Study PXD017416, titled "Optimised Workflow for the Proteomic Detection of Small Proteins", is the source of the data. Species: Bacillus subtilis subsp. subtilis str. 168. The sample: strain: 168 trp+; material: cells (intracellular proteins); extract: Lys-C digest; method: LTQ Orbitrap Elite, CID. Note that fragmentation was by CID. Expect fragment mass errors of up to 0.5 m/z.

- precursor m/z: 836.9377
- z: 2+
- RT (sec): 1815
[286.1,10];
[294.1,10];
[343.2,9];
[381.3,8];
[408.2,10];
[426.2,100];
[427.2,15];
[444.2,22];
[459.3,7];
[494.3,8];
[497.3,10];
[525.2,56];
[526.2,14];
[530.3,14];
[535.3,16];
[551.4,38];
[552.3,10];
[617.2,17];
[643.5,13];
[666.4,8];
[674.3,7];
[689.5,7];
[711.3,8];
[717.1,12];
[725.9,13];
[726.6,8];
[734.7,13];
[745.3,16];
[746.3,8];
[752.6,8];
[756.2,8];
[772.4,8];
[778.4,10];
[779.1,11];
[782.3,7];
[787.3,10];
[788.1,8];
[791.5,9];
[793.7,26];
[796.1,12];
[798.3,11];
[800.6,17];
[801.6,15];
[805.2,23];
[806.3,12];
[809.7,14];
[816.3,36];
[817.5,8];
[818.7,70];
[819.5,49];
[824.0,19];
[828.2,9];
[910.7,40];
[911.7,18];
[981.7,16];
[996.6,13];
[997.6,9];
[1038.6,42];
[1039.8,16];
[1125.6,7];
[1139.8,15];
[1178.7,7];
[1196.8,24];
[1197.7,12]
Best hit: GM(+15.99)GGGTGTGAAPVIAQIAK
Est. probability: 99%
Runners-up: n/a
PTMs: oxidation on M2
Error: -0.3 ppm
Share of listed intensity explained: 25%
Bond coverage: 7 of 18
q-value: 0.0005
Protein: Cell division protein FtsZ (ftsZ, P17865)
Location: 104-122
Taxon: Bacillus subtilis
Observed mass: 1671.861 Da
Peptide ends: one end was not made by the enzyme
Assignments: 1038.6 [y11], 910.7 [y9], 1196.8 [y13], 911.7 [y9 isotope], 617.2 [b8-H2O], 745.3 [b10-H2O], 981.7 [y10], 1039.8 [y11 isotope], 1139.8 [y12], 530.3 [y5], 643.5 [y6], 1197.7 [y13 isotope], 828.2 [p-H2O++], 746.3 [b10-H2O isotope], 1178.7 [y13-H2O], 674.3 [b9-H2O], 1125.6 [b14-H2O]